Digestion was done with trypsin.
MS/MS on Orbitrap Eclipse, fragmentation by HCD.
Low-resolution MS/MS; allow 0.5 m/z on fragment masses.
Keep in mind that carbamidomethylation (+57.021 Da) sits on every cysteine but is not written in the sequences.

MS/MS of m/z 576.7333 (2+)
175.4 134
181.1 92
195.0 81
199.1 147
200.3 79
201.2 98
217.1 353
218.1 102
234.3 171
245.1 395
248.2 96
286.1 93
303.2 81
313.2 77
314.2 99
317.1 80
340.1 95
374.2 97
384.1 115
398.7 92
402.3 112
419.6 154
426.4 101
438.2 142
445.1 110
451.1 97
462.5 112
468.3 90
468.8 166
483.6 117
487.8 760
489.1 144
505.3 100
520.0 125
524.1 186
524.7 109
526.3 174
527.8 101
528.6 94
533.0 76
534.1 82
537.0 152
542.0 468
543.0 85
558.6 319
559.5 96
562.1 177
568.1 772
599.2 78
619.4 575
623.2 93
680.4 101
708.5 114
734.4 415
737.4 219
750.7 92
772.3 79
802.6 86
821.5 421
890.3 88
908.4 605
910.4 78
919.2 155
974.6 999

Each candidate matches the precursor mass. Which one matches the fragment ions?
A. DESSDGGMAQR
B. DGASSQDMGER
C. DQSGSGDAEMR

A, namely DESSDGGMAQR. Compare the matched b and y ions: 11 for A, 1 for B and 2 for C.

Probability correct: 0.99
What each peak is: {"175.4": "y1", "217.1": "a2", "245.1": "b2", "286.1": "y2-NH3", "303.2": "y2", "314.2": "b3-H2O", "374.2": "y3", "505.3": "y4", "534.1": "b5", "568.1": "p-H2O++", "619.4": "y6", "734.4": "y7", "821.5": "y8", "908.4": "y9"}